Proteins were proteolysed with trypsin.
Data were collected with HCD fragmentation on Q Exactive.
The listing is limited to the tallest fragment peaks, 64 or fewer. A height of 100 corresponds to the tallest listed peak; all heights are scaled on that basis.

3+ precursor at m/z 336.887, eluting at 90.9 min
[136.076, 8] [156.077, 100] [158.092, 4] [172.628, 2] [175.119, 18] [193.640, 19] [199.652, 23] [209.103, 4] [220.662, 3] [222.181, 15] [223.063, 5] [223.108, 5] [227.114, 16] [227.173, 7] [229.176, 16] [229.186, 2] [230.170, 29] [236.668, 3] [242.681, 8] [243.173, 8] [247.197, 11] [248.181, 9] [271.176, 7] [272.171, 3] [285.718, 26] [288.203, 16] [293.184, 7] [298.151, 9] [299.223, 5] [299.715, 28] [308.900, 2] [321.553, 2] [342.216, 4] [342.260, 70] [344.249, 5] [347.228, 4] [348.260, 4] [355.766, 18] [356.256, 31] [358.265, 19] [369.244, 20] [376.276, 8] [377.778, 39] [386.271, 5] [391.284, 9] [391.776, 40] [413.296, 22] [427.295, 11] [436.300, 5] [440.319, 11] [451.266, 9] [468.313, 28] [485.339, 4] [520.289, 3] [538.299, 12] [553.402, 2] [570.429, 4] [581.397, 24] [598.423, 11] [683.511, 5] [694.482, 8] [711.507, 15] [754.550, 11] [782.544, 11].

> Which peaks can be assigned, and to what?
156.077 y1; 227.114 y2; 298.151 y3; 386.271 b1; 193.640 b1(2+); 485.339 b2; 243.173 b2(2+); 598.423 b3; 299.715 b3(2+); 711.507 b4; 356.256 b4(2+); 782.544 b5; 391.776 b5(2+); 427.295 b6(2+); 209.103 y2-H2O; 468.313 b2-NH3; 581.397 b3-NH3; 694.482 b4-NH3; 570.429 a3; 683.511 a4; 754.550 a5; 227.173 int LI; 230.170 tag ion

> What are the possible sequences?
{"[+229.1629]-RVLIAAH": "98%"}

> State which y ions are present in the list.
y1, y2 and y3.

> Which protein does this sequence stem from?
Phosphoglycerate mutase 2 (PGAM2, P15259), residues 180 to 186 (not unique: other genes encoding it, 2).

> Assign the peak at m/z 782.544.
m/z 782.544 is b5: the first 5 residues (RVLIA), charge 1+.